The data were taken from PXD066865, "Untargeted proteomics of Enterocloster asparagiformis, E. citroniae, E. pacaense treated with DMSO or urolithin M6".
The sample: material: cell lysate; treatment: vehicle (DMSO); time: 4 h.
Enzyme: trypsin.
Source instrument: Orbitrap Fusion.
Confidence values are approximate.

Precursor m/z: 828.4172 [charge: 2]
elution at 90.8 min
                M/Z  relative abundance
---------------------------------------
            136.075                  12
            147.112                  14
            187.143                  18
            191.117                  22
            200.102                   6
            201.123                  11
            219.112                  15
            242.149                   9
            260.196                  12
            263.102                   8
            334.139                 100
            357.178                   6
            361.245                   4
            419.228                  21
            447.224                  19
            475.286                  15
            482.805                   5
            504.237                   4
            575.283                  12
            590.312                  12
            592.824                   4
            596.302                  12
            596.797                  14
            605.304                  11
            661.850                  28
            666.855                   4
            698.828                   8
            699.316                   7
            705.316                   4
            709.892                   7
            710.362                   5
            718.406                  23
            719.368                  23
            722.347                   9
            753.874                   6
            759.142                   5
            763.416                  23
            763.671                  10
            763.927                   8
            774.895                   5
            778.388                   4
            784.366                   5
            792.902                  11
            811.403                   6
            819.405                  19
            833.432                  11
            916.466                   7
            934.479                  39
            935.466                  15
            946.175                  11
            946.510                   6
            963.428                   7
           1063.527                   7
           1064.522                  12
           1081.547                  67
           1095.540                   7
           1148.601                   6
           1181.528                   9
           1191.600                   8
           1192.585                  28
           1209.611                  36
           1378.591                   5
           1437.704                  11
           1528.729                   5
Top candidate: AFDIQFTDKDNTLK - firm, 99%
Share of listed intensity explained: 76%; Backbone bonds with an ion: 13 of 13; Observed mass: 1654.820 Da; Residues the ladder does not order: none
Marked peaks: 147.112 = y1, 191.117 = a2, 219.112 = b2, 242.149 = int(IQ), 260.196 = y2, 263.102 = int(FD), 334.139 = b3, 357.178 = int(DIQ), 361.245 = y3, 419.228 = a4, 447.224 = b4, 475.286 = y4, 575.283 = b5, 590.312 = y5, 596.302 = y10-H2O++, 596.797 = y10-NH3++, 605.304 = y10++, 661.850 = y11++, 698.828 = b12++, 705.316 = b6-NH3, 710.362 = y12-H2O++, 718.406 = y6, 719.368 = y12++, 722.347 = b6, 792.902 = y13++, 819.405 = precursor-H2O++, 833.432 = y7, 916.466 = y8-H2O, 934.479 = y8, 1063.527 = y9-H2O, 1064.522 = y9-NH3, 1081.547 = y9, 1181.528 = b10, 1191.600 = y10-H2O, 1192.585 = y10-NH3, 1209.611 = y10, 1437.704 = y12